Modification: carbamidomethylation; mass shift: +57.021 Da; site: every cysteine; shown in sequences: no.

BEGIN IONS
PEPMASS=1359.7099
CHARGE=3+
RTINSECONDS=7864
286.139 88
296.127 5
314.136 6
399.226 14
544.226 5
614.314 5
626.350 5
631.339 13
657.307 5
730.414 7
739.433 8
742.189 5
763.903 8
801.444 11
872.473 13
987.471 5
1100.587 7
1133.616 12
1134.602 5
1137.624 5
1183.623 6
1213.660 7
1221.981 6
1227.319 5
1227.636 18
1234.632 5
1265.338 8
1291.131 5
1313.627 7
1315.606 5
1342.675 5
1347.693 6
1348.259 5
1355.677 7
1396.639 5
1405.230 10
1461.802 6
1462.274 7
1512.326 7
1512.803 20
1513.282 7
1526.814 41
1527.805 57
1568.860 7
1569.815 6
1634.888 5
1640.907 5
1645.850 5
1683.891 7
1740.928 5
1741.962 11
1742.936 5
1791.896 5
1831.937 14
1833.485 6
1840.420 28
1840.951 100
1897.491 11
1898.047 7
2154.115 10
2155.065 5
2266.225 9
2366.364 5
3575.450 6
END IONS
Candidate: DAVLPSETELTLDNNVTPAKDITLPSELEVAAVQIENK - 90%
Cleavages seen: 11 of 37; Measured neutral mass: 4076.108 Da
Ions assigned:
286.14 b_3
1527.81 y_14 M+1
1526.81 y_14
399.23 b_4
631.34 y_5
872.47 y_8
801.44 y_7
763.90 y_14(2+)
730.41 y_6
1213.66 y_11
1100.59 y_10
314.14 internal PSE
1183.62 y_22(2+)
657.31 internal PSETEL
626.35 internal PAKDIT
544.23 internal PSETE
1740.93 y_16
614.31 y_5-NH3

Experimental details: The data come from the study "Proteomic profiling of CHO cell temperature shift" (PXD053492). Taxon: Cricetulus griseus. Sample conditions: strain: CHO-K1 (monoclonal antibody producing); material: cells; medium: SFM-II; treatment: 37 °C (no shift). Protein cleavage by trypsin. Spectra were recorded on Orbitrap Eclipse using HCD fragmentation.